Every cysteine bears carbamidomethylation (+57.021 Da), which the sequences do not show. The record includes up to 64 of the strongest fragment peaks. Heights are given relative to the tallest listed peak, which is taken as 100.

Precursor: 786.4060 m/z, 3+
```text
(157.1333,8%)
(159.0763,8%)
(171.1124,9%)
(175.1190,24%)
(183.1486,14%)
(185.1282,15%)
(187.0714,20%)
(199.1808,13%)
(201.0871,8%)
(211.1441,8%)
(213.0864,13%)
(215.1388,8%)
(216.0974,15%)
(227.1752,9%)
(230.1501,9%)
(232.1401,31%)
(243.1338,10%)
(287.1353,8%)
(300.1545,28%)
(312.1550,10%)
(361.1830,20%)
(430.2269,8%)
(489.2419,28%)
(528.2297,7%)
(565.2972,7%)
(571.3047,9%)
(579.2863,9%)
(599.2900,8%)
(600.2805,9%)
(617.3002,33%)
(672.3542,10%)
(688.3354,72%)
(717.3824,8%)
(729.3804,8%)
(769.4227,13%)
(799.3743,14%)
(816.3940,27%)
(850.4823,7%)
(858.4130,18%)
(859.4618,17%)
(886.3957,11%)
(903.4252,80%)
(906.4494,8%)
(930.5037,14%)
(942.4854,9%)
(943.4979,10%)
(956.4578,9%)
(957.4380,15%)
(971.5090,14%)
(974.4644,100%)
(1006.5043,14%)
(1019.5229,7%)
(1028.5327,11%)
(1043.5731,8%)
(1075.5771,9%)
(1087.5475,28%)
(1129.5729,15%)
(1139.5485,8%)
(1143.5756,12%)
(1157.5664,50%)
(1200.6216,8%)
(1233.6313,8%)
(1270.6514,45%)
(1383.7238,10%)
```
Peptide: TKAELEGELGELIASQAQQEGR - very high
Modifications: none | Backbone bonds with an ion: 18 of 21 | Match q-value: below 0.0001 | Source protein: Membrane fusion protein (MFP) family protein (SPO3729, Q5LM35) | Location: 214-235
Peak annotations:
internal IA-CO 157.1333
internal AS 159.0763
internal LG 171.1124
y1 175.1190
internal IA 185.1282
internal EG 187.0714
internal LI-CO 199.1808
internal AE 201.0871
internal EL-CO 215.1388
internal SQ 216.0974
internal LI 227.1752
b2 230.1501
y2 232.1401
internal EL 243.1338
internal ASQ 287.1353
internal LEG 300.1545
y3 361.1830
b4 430.2269
y4 489.2419
b11 2+ 579.2863
y5-H2O 599.2900
y5 617.3002
b6 672.3542
y6 688.3354
b7 729.3804
y7-NH3 799.3743
y7 816.3940
b8 858.4130
y8-NH3 886.3957
y8 903.4252
y9-H2O 956.4578
y9-NH3 957.4380
b9 971.5090
y9 974.4644
b10 1028.5327
y10 1087.5475
a11 1129.5729
b11-H2O 1139.5485
b11 1157.5664
y11 1200.6216
b12 1270.6514
b13 1383.7238
Probably mixed in: PDVTDIAPEFTLPR/2 at m/z 785.91, with b2 213.0864, b3 312.1550, b5 528.2297, y7 859.4618, y8 930.5037

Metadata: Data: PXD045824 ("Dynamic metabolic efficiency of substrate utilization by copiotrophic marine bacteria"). Species in the dataset: Alteromonas macleodii and Ruegeria pomeroyi DSS-3. The sample: strain: DSS-3; material: cells; medium: acetate. The proteins underwent trypsin digestion. Measurements were performed with Orbitrap Fusion as the instrument.